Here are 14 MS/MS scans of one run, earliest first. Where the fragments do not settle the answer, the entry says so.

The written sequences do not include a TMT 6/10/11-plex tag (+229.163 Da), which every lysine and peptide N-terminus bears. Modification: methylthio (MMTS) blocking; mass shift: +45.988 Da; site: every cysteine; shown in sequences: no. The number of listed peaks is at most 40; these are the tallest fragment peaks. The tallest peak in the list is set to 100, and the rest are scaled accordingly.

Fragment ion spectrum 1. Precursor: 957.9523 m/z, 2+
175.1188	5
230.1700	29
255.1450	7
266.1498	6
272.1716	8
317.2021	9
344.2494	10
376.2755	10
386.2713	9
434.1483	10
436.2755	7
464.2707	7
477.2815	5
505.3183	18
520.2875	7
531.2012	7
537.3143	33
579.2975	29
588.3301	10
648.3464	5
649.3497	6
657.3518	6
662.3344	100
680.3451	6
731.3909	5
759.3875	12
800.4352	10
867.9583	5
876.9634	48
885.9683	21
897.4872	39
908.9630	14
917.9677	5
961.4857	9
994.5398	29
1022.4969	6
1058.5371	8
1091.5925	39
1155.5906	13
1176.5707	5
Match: SFDT[Phospho]PPPPM[Oxidation]DEK
Confidence: 99%
Modifications: phosphorylation on T4 and oxidation on M9
Intensity explained: 62%
Bonds covered: 8 of 11
Protein match: Phosphoglycerate mutase 2 (Pgam2, O70250)
Neutral mass: 1913.890 Da
Order taken from the database: P7-D10
Ion assignments: cleaved tag (230.17), b1 (317.20), y1 (376.28), a2 (436.28), b2 (464.27), y2 (505.32), b3 (579.30), b4-H3PO4 (662.33), b5-H3PO4 (759.39), y5-CH4SO (800.44), y6-CH4SO (897.49), precursor-H3PO4²⁺ (908.96), y6 (961.49), y7-CH4SO (994.54), y7 (1058.54), y8-CH4SO (1091.59), y8 (1155.59)

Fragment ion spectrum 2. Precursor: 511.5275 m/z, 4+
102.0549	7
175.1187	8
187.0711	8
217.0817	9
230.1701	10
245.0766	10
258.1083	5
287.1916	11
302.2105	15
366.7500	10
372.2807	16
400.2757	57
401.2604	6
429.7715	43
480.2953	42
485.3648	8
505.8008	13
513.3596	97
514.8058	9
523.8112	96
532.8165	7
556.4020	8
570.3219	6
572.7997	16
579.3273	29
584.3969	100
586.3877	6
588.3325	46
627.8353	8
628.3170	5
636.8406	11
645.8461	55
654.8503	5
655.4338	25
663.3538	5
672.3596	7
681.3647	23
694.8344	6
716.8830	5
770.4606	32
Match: GILAADESVGS[Phospho]MAKR
Confidence: 70%
Alternatives: GILAADES[Phospho]VGSMAKR (confidence 20%)
Same sequence; the site is what is uncertain.
Protein match: Fructose-bisphosphate aldolase C (Aldoc, P05063)
Neutral mass: 2042.081 Da
Ion assignments, assuming the first: E immonium (102.05), y1 (175.12), int. AD (187.07), int. ES (217.08), cleaved tag (230.17), int. DE (245.08), int. AAD (258.11), b1 (287.19), y3²⁺ (302.21), a2 (372.28), b2 (400.28), a3 (485.36), b3 (513.36), a4 (556.40), b4 (584.40), y3-NH3 (586.39), b5 (655.43), b6 (770.46)

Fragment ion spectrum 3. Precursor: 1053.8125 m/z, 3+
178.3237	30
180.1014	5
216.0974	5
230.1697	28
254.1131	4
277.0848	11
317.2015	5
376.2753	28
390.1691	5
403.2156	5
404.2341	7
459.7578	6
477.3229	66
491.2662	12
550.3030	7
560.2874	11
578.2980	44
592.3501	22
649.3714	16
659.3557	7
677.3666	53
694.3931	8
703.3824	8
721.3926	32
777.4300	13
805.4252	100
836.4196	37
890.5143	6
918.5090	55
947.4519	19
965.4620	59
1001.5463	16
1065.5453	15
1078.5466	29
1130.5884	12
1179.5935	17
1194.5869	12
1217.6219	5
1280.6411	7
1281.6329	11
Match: SSSSVQLM[Oxidation]ESS[Phospho]ESTNTTIEDEDTK
Confidence: 35%
Alternatives: SSSSVQLM[Oxidation]ESSES[Phospho]TNTTIEDEDTK (confidence 35%); SSSSVQLM[Oxidation]ES[Phospho]SESTNTTIEDEDTK (confidence 15%); SSSSVQLM[Oxidation]ESSEST[Phospho]NTTIEDEDTK (confidence 15%)
Same sequence; the site is what is uncertain.
Protein match: Isoform Alpha KAP of Calcium/calmodulin-dependent protein kinase type II subunit alpha (Camk2a, P11798-2)
Neutral mass: 3158.416 Da
Ion assignments, assuming the first: int. TN (216.10), cleaved tag (230.17), int. M[Oxidation]E (277.08), b1 (317.20), y1 (376.28), int. LM[Oxidation]E (390.17), b2 (404.23), y2 (477.32), b3 (491.27), a4 (550.30), b4-H2O (560.29), b4 (578.30), y3 (592.35), a5 (649.37), b5-H2O (659.36), b5 (677.37), y4-H2O (703.38), y4 (721.39), a6 (777.43), b6 (805.43), y5 (836.42), a7 (890.51), b7 (918.51), y6-H2O (947.45), y6 (965.46), b8-CH4SO (1001.55), b8 (1065.55), y7 (1078.55), b9-CH4SO (1130.59), y8 (1179.59), b9 (1194.59), b10-CH4SO (1217.62), y9 (1280.64)

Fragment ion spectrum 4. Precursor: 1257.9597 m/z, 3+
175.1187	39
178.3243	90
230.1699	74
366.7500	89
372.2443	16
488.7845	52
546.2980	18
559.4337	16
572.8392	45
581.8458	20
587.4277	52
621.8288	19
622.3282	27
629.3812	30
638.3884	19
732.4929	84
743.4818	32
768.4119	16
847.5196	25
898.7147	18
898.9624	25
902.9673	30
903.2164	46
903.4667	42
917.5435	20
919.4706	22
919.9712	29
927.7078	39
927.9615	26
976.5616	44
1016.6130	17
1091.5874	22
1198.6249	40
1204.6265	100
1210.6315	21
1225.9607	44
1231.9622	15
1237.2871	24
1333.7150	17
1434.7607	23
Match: KSS[Phospho]SSVQLM[Oxidation]ESSESTNTTIEDEDTKVR
Confidence: 75%
Alternatives: KS[Phospho]SSSVQLM[Oxidation]ESSESTNTTIEDEDTKVR (confidence 10%); KSSSS[Phospho]VQLM[Oxidation]ESSESTNTTIEDEDTKVR (confidence 5%); KSSS[Phospho]SVQLM[Oxidation]ESSESTNTTIEDEDTKVR (confidence 5%)
Same sequence; the site is what is uncertain.
Protein match: Isoform Alpha KAP of Calcium/calmodulin-dependent protein kinase type II subunit alpha (Camk2a, P11798-2)
Neutral mass: 3770.857 Da
Ion assignments, assuming the first: y1 (175.12), cleaved tag (230.17), y4²⁺ (366.75), b3-H3PO4²⁺ (372.24), y6²⁺ (488.78), y7²⁺ (546.30), a1 (559.43), b7-H3PO4²⁺ (572.84), b1 (587.43), b7²⁺ (621.83), b7²⁺+i (622.33), b8-H3PO4²⁺ (629.38), y4 (732.49), b3-H3PO4 (743.48), y11²⁺ (768.41), y5 (847.52), b5-H3PO4 (917.54), y14²⁺ (919.47), y14²⁺+i (919.97), y6 (976.56), b6-H3PO4 (1016.61), y7 (1091.59), y9 (1333.72), y10 (1434.76)

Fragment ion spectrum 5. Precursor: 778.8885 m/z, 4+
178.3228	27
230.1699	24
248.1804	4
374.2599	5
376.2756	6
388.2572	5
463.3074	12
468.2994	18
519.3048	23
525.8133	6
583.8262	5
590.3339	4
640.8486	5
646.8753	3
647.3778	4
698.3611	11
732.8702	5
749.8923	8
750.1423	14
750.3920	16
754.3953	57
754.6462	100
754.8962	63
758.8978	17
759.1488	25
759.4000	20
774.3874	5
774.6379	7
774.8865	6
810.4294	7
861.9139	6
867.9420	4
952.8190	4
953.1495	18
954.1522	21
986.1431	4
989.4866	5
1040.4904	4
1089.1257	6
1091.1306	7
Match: KTSFDENDS[Phospho]EELEDKDSK
Confidence: 99%
Modifications: phosphorylation on S9
Intensity explained: 67%
Bonds covered: 11 of 17
Protein match: Eukaryotic translation initiation factor 5B (Eif5b, Q05D44)
Neutral mass: 3111.525 Da
Order taken from the database: K1-S3, F4-D5, S9-E11, K15-D16
Ion assignments: cleaved tag (230.17), y1 (376.28), b3²⁺ (388.26), y2 (463.31), y4²⁺ (468.30), b5²⁺ (519.30), y5²⁺ (525.81), b6²⁺ (583.83), y6²⁺ (590.33), b7²⁺ (640.85), y7²⁺ (646.88), y7²⁺+i (647.38), b8²⁺ (698.36), b9-H3PO4²⁺ (732.87), precursor-H3PO4⁴⁺ (754.40), precursor-H3PO4⁴⁺+i (754.65), precursor-H3PO4⁴⁺+2i (754.90), precursor-H2O⁴⁺ (774.39), precursor-NH3⁴⁺ (774.64), precursor-NH3⁴⁺+i (774.89), y10-H3PO4²⁺ (810.43), b11-H3PO4²⁺ (861.91), y11-H3PO4²⁺ (867.94), y13-H3PO4²⁺ (989.49), b14-H3PO4²⁺ (1040.49)

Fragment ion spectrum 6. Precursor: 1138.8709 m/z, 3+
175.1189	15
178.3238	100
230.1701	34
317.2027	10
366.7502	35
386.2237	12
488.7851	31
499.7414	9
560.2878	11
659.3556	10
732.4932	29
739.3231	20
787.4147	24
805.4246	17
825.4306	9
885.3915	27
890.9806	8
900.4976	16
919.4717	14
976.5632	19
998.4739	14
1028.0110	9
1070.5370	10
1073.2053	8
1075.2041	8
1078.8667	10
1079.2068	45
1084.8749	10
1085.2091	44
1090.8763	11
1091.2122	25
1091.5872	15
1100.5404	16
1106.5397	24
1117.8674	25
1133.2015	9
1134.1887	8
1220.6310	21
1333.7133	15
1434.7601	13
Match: SS[Phospho]SSVQLM[Oxidation]ESSESTNTTIEDEDTKVR
Confidence: 65%
Alternatives: SSS[Phospho]SVQLM[Oxidation]ESSESTNTTIEDEDTKVR (confidence 25%); SSSS[Phospho]VQLM[Oxidation]ESSESTNTTIEDEDTKVR (confidence 5%)
Same sequence; the site is what is uncertain.
Protein match: Isoform Alpha KAP of Calcium/calmodulin-dependent protein kinase type II subunit alpha (Camk2a, P11798-2)
Neutral mass: 3413.591 Da
Ion assignments, assuming the first: y1 (175.12), cleaved tag (230.17), b1 (317.20), y4²⁺ (366.75), b2-H3PO4 (386.22), y6²⁺ (488.79), b4-H3PO4 (560.29), b5-H3PO4 (659.36), y4 (732.49), b5-H2O (739.32), b6-H3PO4 (787.41), y12²⁺ (825.43), b6 (885.39), b7-H3PO4 (900.50), y14²⁺ (919.47), y6 (976.56), b7 (998.47), y7 (1091.59), precursor-NH3³⁺ (1133.20), y8 (1220.63), y9 (1333.71), y10 (1434.76)

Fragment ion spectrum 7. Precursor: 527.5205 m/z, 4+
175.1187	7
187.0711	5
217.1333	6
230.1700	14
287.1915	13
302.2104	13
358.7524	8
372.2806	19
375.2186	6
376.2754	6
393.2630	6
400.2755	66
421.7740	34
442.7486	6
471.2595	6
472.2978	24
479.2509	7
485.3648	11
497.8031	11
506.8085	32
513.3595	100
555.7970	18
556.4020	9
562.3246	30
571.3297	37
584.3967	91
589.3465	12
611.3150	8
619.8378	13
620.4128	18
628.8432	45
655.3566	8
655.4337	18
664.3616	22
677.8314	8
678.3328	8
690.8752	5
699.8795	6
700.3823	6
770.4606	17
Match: GILAADES[Phospho]TGS[Phospho]IAKR
Confidence: 90%
Alternatives: GILAADEST[Phospho]GS[Phospho]IAKR (confidence 10%)
Same sequence; the site is what is uncertain.
Modifications: phosphorylation on S8 and phosphorylation on S11
Intensity explained: 63%
Bonds covered: 9 of 14
Neutral mass: 2106.053 Da
Order taken from the database: E7-S11, A13-K14
Ion assignments, assuming the first: y1 (175.12), int. AD (187.07), cleaved tag (230.17), b1 (287.19), y3²⁺ (302.21), y4²⁺ (358.75), a2 (372.28), y5-H3PO4²⁺ (393.26), b2 (400.28), y6-H3PO4²⁺ (421.77), y7-H3PO4²⁺ (472.30), a3 (485.36), b3 (513.36), y8-H3PO4²⁺ (555.80), a4 (556.40), b4 (584.40), b5 (655.43), y10-H3PO4²⁺ (677.83), y10-H3PO4²⁺+i (678.33), b6 (770.46)

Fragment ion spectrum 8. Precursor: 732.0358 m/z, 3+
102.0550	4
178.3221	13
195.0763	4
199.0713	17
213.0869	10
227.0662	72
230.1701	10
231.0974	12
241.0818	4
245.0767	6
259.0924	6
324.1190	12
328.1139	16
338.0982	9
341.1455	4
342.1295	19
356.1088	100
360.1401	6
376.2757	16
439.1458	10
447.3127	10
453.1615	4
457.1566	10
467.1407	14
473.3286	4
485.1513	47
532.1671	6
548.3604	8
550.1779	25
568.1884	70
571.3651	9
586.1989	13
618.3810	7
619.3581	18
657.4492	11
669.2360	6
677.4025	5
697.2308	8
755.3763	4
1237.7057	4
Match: TFTTQET[Phospho]ITNAETAK
Confidence: 30%
Alternatives: TFTT[Phospho]QETITNAETAK (confidence 20%); TFTTQETIT[Phospho]NAETAK (confidence 15%); TFT[Phospho]TQETITNAETAK (confidence 15%)
Same sequence; the site is what is uncertain.
Neutral mass: 2193.086 Da
Ion assignments, assuming the first: E immonium (102.06), cleaved tag (230.17), y1 (376.28), y2 (447.31), y3 (548.36), y4 (677.40)

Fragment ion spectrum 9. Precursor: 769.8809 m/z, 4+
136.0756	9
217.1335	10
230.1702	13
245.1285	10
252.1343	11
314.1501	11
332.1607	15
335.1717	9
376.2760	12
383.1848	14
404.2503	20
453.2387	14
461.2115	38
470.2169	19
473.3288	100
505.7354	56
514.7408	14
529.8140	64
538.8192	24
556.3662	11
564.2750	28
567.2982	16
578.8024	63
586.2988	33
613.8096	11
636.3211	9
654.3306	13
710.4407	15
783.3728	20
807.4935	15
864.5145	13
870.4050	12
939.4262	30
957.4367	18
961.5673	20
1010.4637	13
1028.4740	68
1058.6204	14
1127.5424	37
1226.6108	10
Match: SSYSESSAVVAEYPFSPPGPPGT[Phospho]PK
Confidence: 99%
Modifications: phosphorylation on T23
Intensity explained: 75%
Bonds covered: 12 of 24
Protein match: Titin (Ttn, A2ASS6)
Neutral mass: 3075.494 Da
Order taken from the database: S1-Y3, A11-S16, P17-G19, P20-T23
Ion assignments: Y immonium (136.08), int. PF-CO (217.13), cleaved tag (230.17), int. PF (245.13), int. PPG (252.13), int. PFS-H2O (314.15), int. PFS (332.16), y1 (376.28), y6-H3PO4²⁺ (404.25), y6²⁺ (453.24), y2 (473.33), y9-H3PO4²⁺ (529.81), y3-H3PO4 (556.37), b3 (567.30), y9²⁺ (578.80), y10-NH3²⁺ (613.81), b4-H2O (636.32), b4 (654.33), y5-H3PO4 (710.44), b5 (783.37), y6-H3PO4 (807.49), y7-H3PO4 (864.51), b6 (870.41), b7-H2O (939.43), b7 (957.44), y8-H3PO4 (961.57), b8-H2O (1010.46), b8 (1028.47), y9-H3PO4 (1058.62), b9 (1127.54), b10 (1226.61)

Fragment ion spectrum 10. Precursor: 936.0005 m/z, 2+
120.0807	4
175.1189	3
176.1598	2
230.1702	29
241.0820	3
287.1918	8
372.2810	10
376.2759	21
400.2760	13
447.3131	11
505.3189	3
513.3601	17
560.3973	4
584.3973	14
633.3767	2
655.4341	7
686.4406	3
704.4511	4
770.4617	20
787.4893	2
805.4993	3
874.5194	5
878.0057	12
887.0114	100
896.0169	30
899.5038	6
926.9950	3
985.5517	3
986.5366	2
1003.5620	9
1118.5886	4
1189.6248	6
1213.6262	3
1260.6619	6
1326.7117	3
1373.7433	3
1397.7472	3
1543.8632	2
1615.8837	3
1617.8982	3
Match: GILAADEST[Phospho]GSIAK
Confidence: 60%
Alternatives: GILAADES[Phospho]TGSIAK (confidence 30%); GILAADESTGS[Phospho]IAK (confidence 10%)
Same sequence; the site is what is uncertain.
Neutral mass: 1869.986 Da
Ion assignments, assuming the first: cleaved tag (230.17), b1 (287.19), a2 (372.28), y1 (376.28), b2 (400.28), y2 (447.31), b3 (513.36), y3 (560.40), b4 (584.40), b5 (655.43), y5-H2O (686.44), y5 (704.45), b6 (770.46), y6-H3PO4 (787.49), y7-H3PO4 (874.52), precursor-H3PO4²⁺ (887.01), b7 (899.50), precursor-H2O²⁺ (927.00), b8 (986.54), y8-H3PO4 (1003.56), y9-H3PO4 (1118.59), y10-H3PO4 (1189.62), b11-H3PO4 (1213.63), y11-H3PO4 (1260.66), b12-H3PO4 (1326.71), y12-H3PO4 (1373.74), b13-H3PO4 (1397.75)

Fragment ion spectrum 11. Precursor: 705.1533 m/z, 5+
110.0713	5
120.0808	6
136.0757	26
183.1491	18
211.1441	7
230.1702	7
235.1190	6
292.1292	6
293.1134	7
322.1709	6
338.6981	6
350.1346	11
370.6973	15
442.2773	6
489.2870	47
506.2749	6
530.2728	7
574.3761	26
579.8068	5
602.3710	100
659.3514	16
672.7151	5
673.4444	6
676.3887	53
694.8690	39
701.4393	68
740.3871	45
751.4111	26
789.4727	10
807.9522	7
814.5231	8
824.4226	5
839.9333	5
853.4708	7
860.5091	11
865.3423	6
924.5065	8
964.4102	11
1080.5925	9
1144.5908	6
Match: TTGIVLDS[Phospho]GDGVTHNVPIYEGYALPHAIM[Oxidation]R
Confidence: 55%
Alternatives: TTGIVLDSGDGVTHNVPIY[Phospho]EGYALPHAIM[Oxidation]R (confidence 20%); TTGIVLDSGDGVT[Phospho]HNVPIYEGYALPHAIM[Oxidation]R (confidence 15%)
Same sequence; the site is what is uncertain.
Neutral mass: 3520.730 Da
Ion assignments, assuming the first: H immonium (110.07), Y immonium (136.08), int. PI-CO (183.15), int. PI (211.14), cleaved tag (230.17), int. PH (235.12), int. GYA (292.13), int. YE (293.11), y5²⁺ (322.17), y6-CH4SO²⁺ (338.70), int. YEG (350.13), y6²⁺ (370.70), y4-CH4SO (442.28), b3 (489.29), y4 (506.27), a4 (574.38), b4 (602.37), a5 (673.44), y6-CH4SO (676.39), b5 (701.44), y6 (740.39), y7-CH4SO (789.47), b6 (814.52), b15-H3PO4²⁺ (839.93), y7 (853.47), y8-CH4SO (860.51), y8 (924.51), y10-CH4SO (1080.59), y10 (1144.59)

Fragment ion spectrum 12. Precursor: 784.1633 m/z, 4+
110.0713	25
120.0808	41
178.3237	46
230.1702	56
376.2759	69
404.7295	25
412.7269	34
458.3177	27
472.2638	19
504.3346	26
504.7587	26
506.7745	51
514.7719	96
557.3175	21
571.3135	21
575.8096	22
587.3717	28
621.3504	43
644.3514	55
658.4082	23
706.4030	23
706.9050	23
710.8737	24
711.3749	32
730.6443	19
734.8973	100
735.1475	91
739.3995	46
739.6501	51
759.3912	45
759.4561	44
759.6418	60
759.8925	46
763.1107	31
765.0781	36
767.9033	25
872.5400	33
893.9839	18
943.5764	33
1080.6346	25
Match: VIHDNFGIVEGLMTTVHAITAT[Phospho]QK
Confidence: 90%
Modifications: phosphorylation on T22
Intensity explained: 31%
Bonds covered: 4 of 23
Neutral mass: 3132.624 Da
Order taken from the database: V1-N5, F6-G7, I8-T22
Ion assignments: H immonium (110.07), F immonium (120.08), cleaved tag (230.17), y1 (376.28), b5²⁺ (404.73), y2 (504.33), b7²⁺ (506.77), y3-H3PO4 (587.37), y4-H3PO4 (658.41), y5-H3PO4 (759.46), y6-H3PO4 (872.54), y7-H3PO4 (943.58), y8-H3PO4 (1080.63)

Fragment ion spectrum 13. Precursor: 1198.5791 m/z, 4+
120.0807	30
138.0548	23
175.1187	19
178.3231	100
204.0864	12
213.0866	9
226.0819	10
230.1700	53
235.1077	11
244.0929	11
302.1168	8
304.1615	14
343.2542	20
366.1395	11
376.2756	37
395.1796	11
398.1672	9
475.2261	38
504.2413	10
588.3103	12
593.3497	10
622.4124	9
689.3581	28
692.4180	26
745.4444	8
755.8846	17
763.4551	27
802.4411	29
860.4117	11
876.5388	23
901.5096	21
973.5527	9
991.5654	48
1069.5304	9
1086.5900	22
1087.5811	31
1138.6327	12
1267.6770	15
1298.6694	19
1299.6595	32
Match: LCY[Phospho]VALGFEQEMATAASSSSLEKSYELPDGQVITIGNER
Confidence: 55%
Alternatives: LCYVALGFEQEMATAASSSSLEKS[Phospho]YELPDGQVITIGNER (confidence 5%); LCYVALGFEQEMATAAS[Phospho]SSSLEKSYELPDGQVITIGNER (confidence 5%); LCYVALGFEQEMATAASS[Phospho]SSLEKSYELPDGQVITIGNER (confidence 5%)
Same sequence; the site is what is uncertain.
Neutral mass: 4790.287 Da
Ion assignments, assuming the first: F immonium (120.08), y1 (175.12), cleaved tag (230.17), y2 (304.16), b1 (343.25), int. PDGQ (398.17), y4 (475.23), y5 (588.31), y6 (689.36), y7 (802.44), y8 (901.51), y10 (1086.59), y12 (1298.67)

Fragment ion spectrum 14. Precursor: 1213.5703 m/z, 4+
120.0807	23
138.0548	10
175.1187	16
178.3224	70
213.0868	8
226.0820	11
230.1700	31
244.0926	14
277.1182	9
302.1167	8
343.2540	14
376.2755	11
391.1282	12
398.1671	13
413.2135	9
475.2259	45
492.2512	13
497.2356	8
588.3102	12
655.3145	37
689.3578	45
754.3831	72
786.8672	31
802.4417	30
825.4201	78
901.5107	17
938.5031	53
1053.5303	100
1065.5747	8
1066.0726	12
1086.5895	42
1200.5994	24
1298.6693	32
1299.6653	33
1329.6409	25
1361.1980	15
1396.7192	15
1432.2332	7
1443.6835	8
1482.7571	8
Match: LCYVALDFENEM[Oxidation]ATAASSSSLEKS[Phospho]YELPDGQVITIGNER
Confidence: 35%
Alternatives: LCYVALDFENEM[Oxidation]ATAAS[Phospho]SSSLEKSYELPDGQVITIGNER (confidence 10%); LCYVALDFENEM[Oxidation]ATAASS[Phospho]SSLEKSYELPDGQVITIGNER (confidence 10%); LCYVALDFENEM[Oxidation]ATAASSS[Phospho]SLEKSYELPDGQVITIGNER (confidence 10%)
Same sequence; the site is what is uncertain.
Neutral mass: 4850.252 Da
Ion assignments, assuming the first: F immonium (120.08), y1 (175.12), int. PD (213.09), int. EN-H2O (226.08), cleaved tag (230.17), int. EN (244.09), int. FE (277.12), b1 (343.25), int. NEM[Oxidation] (391.13), int. PDGQ (398.17), y4 (475.23), b2 (492.25), int. PDGQV (497.24), y5 (588.31), b3 (655.31), y6 (689.36), b4 (754.38), y7 (802.44), b5 (825.42), y8 (901.51), b6 (938.50), b7 (1053.53), y17-H3PO4²⁺ (1065.57), y17-H3PO4²⁺+i (1066.07), y10 (1086.59), b8 (1200.60), y12 (1298.67), y12+i (1299.67), b9 (1329.64), b10 (1443.68)

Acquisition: Sample: Mus musculus. Sample details: strain: C57BL/6J; material: quadriceps muscle; extract: TiO2 phosphopeptide enrichment (acetyl-lysine flow-through); sex: male; mixed groups: young, aged, aged + Corylin, pooled reference. Proteolytic enzyme: trypsin. Data acquired on Orbitrap Fusion Lumos.